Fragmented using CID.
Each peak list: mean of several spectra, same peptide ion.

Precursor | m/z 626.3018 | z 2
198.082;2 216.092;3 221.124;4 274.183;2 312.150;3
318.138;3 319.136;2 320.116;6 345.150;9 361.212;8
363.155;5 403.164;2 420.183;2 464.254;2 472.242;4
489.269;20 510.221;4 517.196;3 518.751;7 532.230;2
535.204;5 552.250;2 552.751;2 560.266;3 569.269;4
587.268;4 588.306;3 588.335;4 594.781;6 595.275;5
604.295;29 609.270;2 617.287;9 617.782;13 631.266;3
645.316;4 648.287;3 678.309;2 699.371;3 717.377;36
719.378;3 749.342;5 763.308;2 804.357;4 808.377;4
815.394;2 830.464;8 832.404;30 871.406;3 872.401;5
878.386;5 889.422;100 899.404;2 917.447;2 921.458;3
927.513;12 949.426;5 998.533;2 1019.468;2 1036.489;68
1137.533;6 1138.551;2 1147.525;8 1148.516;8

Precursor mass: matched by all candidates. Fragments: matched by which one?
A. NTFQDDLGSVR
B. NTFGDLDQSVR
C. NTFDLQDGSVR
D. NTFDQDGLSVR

Option: B; peptide: NTFGDLDQSVR. Count of matched b and y ions: 9 for A, 17 for B, 9 for C and 9 for D.

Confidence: 0.99
Fragment assignments:
198.082,b2-H2O
216.092,b2
274.183,y2
320.116,internal FGD
345.150,b3-H2O
361.212,y3
363.155,b3
420.183,b4
472.242,y4-NH3
489.269,y4
517.196,b5-H2O
518.751,y9^2
535.204,b5
560.266,y10-H2O^2
569.269,y10^2
587.268,y5-NH3
604.295,y5
617.287,parent-H2O^2
617.782,parent-NH3^2
631.266,b6-NH3
648.287,b6
699.371,y6-H2O
717.377,y6
763.308,b7
832.404,y7
871.406,y8-H2O
872.401,y8-NH3
889.422,y8
1019.468,y9-NH3
1036.489,y9
1137.533,y10
1138.551,y10 13C